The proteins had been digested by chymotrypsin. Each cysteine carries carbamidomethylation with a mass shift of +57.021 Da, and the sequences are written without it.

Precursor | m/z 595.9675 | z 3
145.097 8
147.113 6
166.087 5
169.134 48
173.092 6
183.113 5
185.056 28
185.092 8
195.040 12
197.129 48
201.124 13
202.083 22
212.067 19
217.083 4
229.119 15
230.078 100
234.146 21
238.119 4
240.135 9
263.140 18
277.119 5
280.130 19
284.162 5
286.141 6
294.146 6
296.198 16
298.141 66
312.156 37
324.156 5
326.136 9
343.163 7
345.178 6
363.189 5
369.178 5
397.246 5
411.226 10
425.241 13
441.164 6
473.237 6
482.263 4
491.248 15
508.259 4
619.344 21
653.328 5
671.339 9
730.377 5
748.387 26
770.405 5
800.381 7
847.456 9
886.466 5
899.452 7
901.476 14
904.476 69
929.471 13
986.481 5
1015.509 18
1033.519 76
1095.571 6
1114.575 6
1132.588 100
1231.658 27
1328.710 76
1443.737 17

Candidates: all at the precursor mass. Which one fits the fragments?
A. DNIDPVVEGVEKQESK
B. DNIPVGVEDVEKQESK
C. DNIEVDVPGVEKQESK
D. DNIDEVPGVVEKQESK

A = DNIDPVVEGVEKQESK. Matching b and y ions: 15 for A, 10 for B, 11 for C and 11 for D.

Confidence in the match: high
Peak labels: 230.078: b2, 1132.588: y10, 1033.519: y9, 1328.710: y12, 904.476: y8, 197.129: int(PV), 169.134: int(PV-28), 312.156: int(DPV), 1231.658: y11, 748.387: y6, 202.083: a2, 234.146: y2, 619.344: y5, 212.067: b2-18, 1015.509: y9-18, 1443.737: y13, 296.198: int(PVV), 229.119: int(ID), 491.248: y4, 425.241: int(IDPV), 201.124: int(ID-28), 411.226: int(DPVV), 847.456: y7, 326.136: b3-17, 343.163: b3, 473.237: y4-18, 173.092: y3-18^2, 345.178: y3-18, 147.113: y1, 1114.575: y10-18, 286.141: int(VEG), 441.164: b4-17, 730.377: y6-18, 363.189: y3, 886.466: y8-18, 770.405: y14-17^2, 508.259: y9-18^2, 217.083: int(ES), 482.263: int(PVVEG)